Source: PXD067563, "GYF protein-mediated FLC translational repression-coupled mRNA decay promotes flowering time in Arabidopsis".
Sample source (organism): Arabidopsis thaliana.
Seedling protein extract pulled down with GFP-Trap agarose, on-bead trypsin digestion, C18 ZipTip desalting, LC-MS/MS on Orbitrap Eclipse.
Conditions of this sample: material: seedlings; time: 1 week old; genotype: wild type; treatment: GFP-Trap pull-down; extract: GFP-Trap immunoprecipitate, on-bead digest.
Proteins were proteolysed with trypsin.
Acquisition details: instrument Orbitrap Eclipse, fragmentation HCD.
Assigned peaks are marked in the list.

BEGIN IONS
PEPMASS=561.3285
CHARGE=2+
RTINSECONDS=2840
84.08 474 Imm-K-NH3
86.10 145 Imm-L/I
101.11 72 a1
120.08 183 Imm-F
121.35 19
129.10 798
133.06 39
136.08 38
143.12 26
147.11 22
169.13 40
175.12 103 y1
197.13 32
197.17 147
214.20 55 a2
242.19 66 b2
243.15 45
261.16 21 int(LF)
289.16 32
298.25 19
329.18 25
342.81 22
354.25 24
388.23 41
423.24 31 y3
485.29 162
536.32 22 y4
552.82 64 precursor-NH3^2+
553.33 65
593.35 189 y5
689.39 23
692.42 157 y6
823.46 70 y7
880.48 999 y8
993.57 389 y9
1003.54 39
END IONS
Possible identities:
#1 KIGMVGLFTR: very strong
Modifications: none
Error: -0.2 ppm
Organism: Arabidopsis thaliana
Precursor neutral mass: 1120.642 Da